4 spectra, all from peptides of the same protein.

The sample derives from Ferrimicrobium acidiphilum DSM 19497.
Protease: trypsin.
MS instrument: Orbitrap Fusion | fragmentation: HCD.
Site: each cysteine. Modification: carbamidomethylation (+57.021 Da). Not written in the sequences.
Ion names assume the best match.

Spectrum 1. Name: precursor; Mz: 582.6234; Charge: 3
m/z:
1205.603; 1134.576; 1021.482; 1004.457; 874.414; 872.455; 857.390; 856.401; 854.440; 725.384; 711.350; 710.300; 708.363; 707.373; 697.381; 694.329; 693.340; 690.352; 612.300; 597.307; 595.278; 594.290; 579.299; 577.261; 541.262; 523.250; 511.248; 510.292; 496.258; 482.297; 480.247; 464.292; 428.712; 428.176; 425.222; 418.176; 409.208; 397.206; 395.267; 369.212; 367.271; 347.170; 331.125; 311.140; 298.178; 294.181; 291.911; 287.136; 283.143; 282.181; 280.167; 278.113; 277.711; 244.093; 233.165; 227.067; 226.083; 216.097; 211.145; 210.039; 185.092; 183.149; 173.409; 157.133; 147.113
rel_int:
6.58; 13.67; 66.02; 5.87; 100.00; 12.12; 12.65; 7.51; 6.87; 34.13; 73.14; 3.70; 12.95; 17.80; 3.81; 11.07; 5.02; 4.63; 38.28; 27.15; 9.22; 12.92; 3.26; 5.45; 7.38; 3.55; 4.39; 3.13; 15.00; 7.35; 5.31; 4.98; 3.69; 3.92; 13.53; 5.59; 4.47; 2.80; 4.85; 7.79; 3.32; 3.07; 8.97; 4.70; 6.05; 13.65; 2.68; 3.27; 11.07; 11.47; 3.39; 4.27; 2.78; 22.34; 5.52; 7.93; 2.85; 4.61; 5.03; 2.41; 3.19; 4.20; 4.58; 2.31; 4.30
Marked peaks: 147.11 y_1, 294.18 y_2, 425.22 y_3, 496.26 y_4, 597.31 y_5, 711.35 y_6, 874.41 y_7, 1021.48 y_8, 511.25 y_8²⁺, 1134.58 y_9, 1205.60 y_10, 244.09 b_2, 331.13 b_3, 428.18 b_4, 541.26 b_5, 612.30 b_6, 725.38 b_7, 872.46 b_8, 579.30 y_5-H2O, 693.34 y_6-H2O, 694.33 y_6-NH3, 347.17 y_6-H2O²⁺, 856.40 y_7-H2O, 857.39 y_7-NH3, 1004.46 y_8-NH3, 226.08 b_2-H2O, 227.07 b_2-NH3, 523.25 b_5-H2O, 594.29 b_6-H2O, 595.28 b_6-NH3, 707.37 b_7-H2O, 854.44 b_8-H2O, 216.10 a_2, 183.15 int(PL-CO), 185.09 int(SP), 211.15 int(PL), 278.11 int(YN), 280.17 int(SPL-H2O), 282.18 int(PLA), 283.14 int(FY-CO), 287.14 int(NTA), 298.18 int(SPL), 311.14 int(FY), 369.21 int(SPLA), 395.27 int(PLAL), 418.18 int(NTAM)
Likeliest peptide: DQSPLALFYNTAMFK, 99%

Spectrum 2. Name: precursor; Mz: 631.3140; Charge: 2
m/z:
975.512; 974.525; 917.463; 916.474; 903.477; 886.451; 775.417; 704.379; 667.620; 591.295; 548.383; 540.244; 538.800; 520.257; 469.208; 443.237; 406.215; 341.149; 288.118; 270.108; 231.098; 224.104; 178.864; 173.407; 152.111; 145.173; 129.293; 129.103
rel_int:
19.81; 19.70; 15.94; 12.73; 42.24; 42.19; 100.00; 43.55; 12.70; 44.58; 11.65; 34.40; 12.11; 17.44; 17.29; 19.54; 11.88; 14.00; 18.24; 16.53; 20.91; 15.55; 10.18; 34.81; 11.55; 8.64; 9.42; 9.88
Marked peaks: 406.22 y_3, 520.26 y_4, 591.30 y_5, 704.38 y_6, 775.42 y_7, 903.48 y_8, 288.12 b_3, 129.10 y_1-H2O, 886.45 y_8-NH3, 270.11 b_3-H2O, 341.15 b_4-H2O, 469.21 b_5-H2O, 540.24 b_6-H2O
Likeliest peptide: ESAAQALANMQK, 99%

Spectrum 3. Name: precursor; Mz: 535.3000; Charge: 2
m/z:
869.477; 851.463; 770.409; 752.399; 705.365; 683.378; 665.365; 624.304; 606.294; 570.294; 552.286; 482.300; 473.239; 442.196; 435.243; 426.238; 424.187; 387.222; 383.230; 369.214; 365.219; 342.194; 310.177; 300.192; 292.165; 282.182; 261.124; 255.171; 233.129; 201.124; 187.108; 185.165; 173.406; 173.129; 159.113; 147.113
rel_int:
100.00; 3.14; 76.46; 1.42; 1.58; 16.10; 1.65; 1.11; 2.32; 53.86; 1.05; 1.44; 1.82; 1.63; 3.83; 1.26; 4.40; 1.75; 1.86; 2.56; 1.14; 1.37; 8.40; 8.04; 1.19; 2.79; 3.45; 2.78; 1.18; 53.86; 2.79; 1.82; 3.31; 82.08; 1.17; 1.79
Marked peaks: 147.11 y_1, 310.18 y_2, 473.24 y_3, 570.29 y_4, 683.38 y_5, 342.19 y_5²⁺, 770.41 y_6, 869.48 y_7, 435.24 y_7²⁺, 201.12 b_2, 300.19 b_3, 387.22 b_4, 292.17 y_2-H2O, 552.29 y_4-H2O, 752.40 y_6-H2O, 851.46 y_7-H2O, 426.24 y_7-H2O²⁺, 282.18 b_3-H2O, 369.21 b_4-H2O, 482.30 b_5-H2O, 173.13 a_2, 159.11 int(VS-CO), 187.11 int(VS), 233.13 int(PY-CO), 261.12 int(PY), 424.19 int(PYY)
Likeliest peptide: SLVSLPYYK, 99%

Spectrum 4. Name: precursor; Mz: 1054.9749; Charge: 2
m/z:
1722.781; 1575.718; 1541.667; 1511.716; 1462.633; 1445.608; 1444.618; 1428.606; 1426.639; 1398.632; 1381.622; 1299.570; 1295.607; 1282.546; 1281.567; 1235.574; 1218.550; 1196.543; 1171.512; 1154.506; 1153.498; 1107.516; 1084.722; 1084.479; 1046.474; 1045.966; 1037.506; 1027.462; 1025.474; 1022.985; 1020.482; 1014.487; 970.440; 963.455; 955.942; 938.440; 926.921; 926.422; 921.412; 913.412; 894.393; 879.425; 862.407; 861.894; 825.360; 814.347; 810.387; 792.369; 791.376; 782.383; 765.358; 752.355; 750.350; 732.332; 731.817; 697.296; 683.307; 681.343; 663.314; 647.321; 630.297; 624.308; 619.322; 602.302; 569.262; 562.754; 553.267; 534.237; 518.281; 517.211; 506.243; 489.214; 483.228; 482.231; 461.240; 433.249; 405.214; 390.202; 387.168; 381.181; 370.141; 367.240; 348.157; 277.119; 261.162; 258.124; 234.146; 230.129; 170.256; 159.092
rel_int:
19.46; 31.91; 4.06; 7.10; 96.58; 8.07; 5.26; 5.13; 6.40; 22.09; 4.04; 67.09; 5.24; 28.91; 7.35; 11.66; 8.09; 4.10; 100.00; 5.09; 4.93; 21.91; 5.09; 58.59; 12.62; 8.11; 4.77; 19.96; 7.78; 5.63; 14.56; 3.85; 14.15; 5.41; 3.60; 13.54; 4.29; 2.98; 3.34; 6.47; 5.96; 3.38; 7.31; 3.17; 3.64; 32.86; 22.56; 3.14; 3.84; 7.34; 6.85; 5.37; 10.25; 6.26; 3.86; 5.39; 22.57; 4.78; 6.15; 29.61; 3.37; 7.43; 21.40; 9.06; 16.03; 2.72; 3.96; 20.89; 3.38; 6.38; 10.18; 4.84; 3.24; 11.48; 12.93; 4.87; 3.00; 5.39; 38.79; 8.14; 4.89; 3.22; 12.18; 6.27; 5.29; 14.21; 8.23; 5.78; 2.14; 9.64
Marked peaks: 234.15 y_2, 381.18 y_3, 482.23 y_4, 569.26 y_5, 683.31 y_6, 814.35 y_7, 913.41 y_8, 970.44 y_9, 1027.46 y_10, 1084.48 y_11, 1171.51 y_12, 1299.57 y_13, 1462.63 y_14, 731.82 y_14²⁺, 1575.72 y_15, 1722.78 y_16, 861.89 y_16²⁺, 926.42 y_17²⁺, 258.12 b_2, 387.17 b_3, 534.24 b_4, 647.32 b_5, 810.39 b_6, 938.44 b_7, 1025.47 b_8, 1196.54 b_11, 1295.61 b_12, 1426.64 b_13, 750.35 y_7-CH4SO, 963.46 y_10-CH4SO, 1020.48 y_11-CH4SO, 1107.52 y_12-CH4SO, 1153.50 y_12-H2O, 1235.57 y_13-CH4SO, 1281.57 y_13-H2O, 1282.55 y_13-NH3, 1398.63 y_14-CH4SO, 1444.62 y_14-H2O, 1445.61 y_14-NH3, 1511.72 y_15-CH4SO, 792.37 b_6-H2O, 921.41 b_7-NH3, 230.13 a_2, 506.24 a_4, 619.32 a_5, 1022.99 parent-CH4SO²⁺, 1045.97 parent-H2O²⁺, 1046.47 parent-NH3²⁺, 261.16 int(FL), 277.12 int(EF), 348.16 int(AEF), 390.20 int(EFL), 405.21 int(LYQ), 461.24 int(AEFL), 553.27 int(EFLY), 159.09 immonium W, 926.92 y_17²⁺+i, 1154.51 y_12-H2O+i
Likeliest peptide: WAEFLYQSGGGVMNSTM(+15.99)SK, 99%

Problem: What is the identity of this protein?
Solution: Multiple sugar-binding protein (msmE, A0A0D8FU92).

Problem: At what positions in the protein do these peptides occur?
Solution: DQSPLALFYNTAMFK (117-131), WAEFLYQSGGGVMNSTMSK (171-189), SLVSLPYYK (316-324), ESAAQALANMQK (368-379).

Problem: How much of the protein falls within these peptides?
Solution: 55 of 389 amino acid residues (14%).